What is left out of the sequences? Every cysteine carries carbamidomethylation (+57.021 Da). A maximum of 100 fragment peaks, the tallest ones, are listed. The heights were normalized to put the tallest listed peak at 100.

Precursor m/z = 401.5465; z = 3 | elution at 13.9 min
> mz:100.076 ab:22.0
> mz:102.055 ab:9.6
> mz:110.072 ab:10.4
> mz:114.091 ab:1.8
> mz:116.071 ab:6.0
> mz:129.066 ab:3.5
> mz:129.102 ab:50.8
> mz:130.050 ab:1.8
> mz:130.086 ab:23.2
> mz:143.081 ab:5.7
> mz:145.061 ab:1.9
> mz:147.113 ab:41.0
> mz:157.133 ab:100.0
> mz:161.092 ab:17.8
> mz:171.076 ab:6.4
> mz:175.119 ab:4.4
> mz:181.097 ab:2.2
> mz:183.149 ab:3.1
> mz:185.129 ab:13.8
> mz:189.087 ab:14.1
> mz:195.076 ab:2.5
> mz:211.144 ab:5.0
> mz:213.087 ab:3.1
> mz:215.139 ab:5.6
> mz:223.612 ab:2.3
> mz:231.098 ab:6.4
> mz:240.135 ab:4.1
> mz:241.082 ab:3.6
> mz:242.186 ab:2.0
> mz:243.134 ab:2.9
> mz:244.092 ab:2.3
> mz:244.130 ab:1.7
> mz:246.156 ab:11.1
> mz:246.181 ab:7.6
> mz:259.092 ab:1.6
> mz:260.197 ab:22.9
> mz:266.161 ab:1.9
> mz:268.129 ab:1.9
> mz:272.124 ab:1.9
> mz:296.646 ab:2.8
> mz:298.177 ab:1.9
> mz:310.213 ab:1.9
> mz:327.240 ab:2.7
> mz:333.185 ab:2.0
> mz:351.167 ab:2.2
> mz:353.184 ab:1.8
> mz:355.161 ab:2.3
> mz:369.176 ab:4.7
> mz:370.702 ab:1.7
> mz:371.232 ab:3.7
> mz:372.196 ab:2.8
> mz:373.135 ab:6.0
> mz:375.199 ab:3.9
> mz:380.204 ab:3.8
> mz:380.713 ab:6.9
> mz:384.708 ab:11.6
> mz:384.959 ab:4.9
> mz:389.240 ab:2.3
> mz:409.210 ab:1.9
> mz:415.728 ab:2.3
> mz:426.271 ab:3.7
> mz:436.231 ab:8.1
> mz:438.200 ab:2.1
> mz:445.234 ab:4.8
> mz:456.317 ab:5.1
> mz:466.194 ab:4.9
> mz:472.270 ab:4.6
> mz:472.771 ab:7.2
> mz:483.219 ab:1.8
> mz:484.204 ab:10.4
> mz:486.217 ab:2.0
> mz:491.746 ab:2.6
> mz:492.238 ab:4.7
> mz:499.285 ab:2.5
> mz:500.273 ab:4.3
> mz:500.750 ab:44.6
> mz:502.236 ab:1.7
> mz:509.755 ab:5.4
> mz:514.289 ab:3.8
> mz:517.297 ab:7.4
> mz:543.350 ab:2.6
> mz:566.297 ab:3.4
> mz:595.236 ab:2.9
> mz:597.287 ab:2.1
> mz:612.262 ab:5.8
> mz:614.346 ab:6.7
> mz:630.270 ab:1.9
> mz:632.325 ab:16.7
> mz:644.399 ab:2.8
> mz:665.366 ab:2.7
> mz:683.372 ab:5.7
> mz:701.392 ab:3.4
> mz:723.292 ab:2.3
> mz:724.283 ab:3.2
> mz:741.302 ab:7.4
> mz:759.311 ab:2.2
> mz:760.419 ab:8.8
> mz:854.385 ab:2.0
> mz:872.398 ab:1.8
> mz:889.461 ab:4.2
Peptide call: AIEEKDQEIK (99%)
Chemical formula: C51H87N13O20 | Calculated monoisotopic mass: 1201.6190 Da | Explained intensity: 58% | Source protein: Mitogen-activated protein kinase kinase kinase 5 (MAP3K5, Q99683) | Location: 1273-1282 | Neutral mass: 1201.618 Da | Residues whose order the peaks leave open: none
Assigned peaks:
imm. E	102.055
y1-H2O	129.102
y1-NH3	130.086
y1	147.113
a2	157.133
b2	185.129
internal IE-CO	215.139
internal EE-CO	231.098
internal EE-H2O	241.082
y2-H2O	242.186
internal IE	243.134
internal DQ	244.092
internal KD	244.130
internal EE	259.092
y2	260.197
y3-H2O	371.232
y6-NH3++	372.196
internal DQE	373.135
y6++	380.713
y3	389.240
y7-H2O++	436.231
y7++	445.234
internal DQEI	486.217
y4-H2O	499.285
y4-NH3	500.273
y8-H2O++	500.750
y8++	509.755
y4	517.297
y9++	566.297
y5	632.325
y6	760.419
y7	889.461

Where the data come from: The sample was obtained from Homo sapiens. Affinity or immunoprecipitation of ASK complexes from cell lysates, tryptic digestion, stable isotope-labelled peptide standards; size exclusion fractionation; LC-MS/MS on Q Exactive Plus with discovery and parallel reaction monitoring acquisition. The sample: tag: TAP. For digestion, trypsin was used. Fragmentation type: HCD.